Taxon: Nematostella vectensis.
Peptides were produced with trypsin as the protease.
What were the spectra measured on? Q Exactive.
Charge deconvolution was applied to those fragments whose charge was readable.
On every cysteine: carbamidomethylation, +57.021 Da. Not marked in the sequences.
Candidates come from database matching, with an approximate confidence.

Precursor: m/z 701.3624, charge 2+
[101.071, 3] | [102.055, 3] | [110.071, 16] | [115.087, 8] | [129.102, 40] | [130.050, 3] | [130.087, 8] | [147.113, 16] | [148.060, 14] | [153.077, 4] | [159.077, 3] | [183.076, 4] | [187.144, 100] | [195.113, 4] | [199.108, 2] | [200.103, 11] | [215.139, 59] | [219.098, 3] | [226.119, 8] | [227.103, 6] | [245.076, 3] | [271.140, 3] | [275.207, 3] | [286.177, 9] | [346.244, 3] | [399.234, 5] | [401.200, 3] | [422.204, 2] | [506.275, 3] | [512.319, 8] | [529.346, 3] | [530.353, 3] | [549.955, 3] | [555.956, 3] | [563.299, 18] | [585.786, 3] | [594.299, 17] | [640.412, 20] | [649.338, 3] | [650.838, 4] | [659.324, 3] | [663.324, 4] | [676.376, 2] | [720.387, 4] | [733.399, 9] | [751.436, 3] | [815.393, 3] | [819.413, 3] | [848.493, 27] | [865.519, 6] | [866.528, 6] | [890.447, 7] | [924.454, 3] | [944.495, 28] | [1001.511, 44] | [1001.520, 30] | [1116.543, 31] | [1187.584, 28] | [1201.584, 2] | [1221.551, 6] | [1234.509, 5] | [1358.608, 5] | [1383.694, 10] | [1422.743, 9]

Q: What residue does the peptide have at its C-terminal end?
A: Lysine (K).

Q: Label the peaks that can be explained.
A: 147.11 y1, 275.21 y2, 346.24 y3, 506.28 y4, 563.30 y5, 676.38 y6, 733.40 y7, 944.50 y9, 1001.52 y10, 1116.54 y11, 1187.58 y12, 594.30 y12++, 650.84 y13++, 215.14 b2, 286.18 b3, 401.20 b4, 129.10 y1-H2O, 130.09 y1-NH3, 585.79 y12-NH3++, 187.14 a2

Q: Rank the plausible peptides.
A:
1) TLADGPNGIGCAKK, probability 0.99

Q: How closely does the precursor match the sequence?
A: The calculated m/z equals 701.3614; accordingly, the error equals +1.5 ppm.

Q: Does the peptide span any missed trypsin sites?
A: 1 altogether: after K13.

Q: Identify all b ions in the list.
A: b2, b3 and b4.